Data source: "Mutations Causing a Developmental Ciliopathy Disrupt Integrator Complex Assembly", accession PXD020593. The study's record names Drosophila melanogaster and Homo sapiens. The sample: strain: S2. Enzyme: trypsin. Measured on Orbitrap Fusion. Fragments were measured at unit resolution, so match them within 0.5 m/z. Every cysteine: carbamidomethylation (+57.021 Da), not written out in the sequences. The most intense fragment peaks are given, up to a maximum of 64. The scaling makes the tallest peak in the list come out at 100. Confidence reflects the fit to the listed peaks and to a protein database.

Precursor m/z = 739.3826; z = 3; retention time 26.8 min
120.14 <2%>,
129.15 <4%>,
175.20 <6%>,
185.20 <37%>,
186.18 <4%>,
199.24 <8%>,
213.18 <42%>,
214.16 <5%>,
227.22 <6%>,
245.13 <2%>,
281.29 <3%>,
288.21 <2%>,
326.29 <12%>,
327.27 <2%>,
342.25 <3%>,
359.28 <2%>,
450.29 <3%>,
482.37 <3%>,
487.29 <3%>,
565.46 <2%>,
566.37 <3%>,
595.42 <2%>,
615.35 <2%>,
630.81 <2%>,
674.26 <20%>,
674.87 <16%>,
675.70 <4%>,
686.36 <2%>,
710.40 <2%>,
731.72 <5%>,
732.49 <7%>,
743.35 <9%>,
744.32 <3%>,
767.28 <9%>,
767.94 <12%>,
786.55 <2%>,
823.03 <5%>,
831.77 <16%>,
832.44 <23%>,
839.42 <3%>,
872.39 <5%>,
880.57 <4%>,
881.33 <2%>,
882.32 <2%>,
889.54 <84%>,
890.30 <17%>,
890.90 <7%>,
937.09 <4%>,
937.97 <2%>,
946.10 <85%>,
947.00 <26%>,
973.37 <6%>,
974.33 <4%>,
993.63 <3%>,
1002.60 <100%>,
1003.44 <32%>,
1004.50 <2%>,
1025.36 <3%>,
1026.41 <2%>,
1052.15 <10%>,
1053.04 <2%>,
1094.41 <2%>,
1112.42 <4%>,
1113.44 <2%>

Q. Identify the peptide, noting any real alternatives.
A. {"IVILDEADSMTEGAQQALRR": 0.99}

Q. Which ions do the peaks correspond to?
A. 175.20 y1, 185.20 a2, 213.18 b2, 326.29 b3, 674.26 y12++, 767.28 y14++, 831.77 y15++, 889.54 y16++, 946.10 y17++, 1002.60 y18++, 1052.15 y19++

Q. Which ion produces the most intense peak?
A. Ion y18++ is the peak at m/z 1002.60: the last 18 residues (ILDEADSMTEGAQQALRR), charge 2+.